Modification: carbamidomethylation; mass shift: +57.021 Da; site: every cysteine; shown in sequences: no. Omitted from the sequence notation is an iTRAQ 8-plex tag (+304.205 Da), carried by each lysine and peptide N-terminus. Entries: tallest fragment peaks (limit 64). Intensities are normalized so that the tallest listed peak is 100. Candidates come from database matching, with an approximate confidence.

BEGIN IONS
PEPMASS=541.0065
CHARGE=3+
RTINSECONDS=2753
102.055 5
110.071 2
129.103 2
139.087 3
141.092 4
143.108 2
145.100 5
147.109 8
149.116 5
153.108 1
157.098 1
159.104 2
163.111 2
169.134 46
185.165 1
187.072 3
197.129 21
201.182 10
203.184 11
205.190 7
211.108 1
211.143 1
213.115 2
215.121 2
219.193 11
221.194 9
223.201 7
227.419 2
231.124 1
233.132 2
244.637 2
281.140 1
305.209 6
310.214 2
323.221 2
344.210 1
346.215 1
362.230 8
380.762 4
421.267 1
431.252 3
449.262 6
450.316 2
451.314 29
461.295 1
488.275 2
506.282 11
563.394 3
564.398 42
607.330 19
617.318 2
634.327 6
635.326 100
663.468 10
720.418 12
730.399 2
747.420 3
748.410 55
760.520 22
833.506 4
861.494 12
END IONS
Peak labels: y1 +K at 451.314 | y2 +L at 564.398 | y3 +V at 663.468 | y4 +P at 760.520 | y4(2+) at 380.762 | b1 +G at 362.230 | b2 +S at 449.262 | b3 +G at 506.282 | b4 +E at 635.326 | b5 +L at 748.410 | b6 +L at 861.494 | b2-18 at 431.252 | b3-18 at 488.275 | b4-18 at 617.318 | b5-18 at 730.399 | a2 at 421.267 | a4 at 607.330 | a5 at 720.418 | internal-PV-28 at 169.134 | internal-GE at 187.072 | internal-PV at 197.129 | internal-LP at 211.143 | E immonium at 102.055 | whole tag at 305.209
Possible identities:
1. GSGELLPVLK 0.99
Formula: C60[13C]14H129N17[15N]2O20 | Calculated mass: 1620.0072 Da | Mass error: -5.9 ppm | Share of listed intensity explained: 76% | Measured neutral mass: 1619.998 Da | Residues the ladder does not order: none

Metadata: The sample was prepared from Capra hircus. Conditions of this sample: strain: Anhui white goat; material: ovary; itraq mix: prepubertal and pubertal ovaries. Protease for the digest: trypsin. Tandem mass spectra were obtained on Q Exactive HF.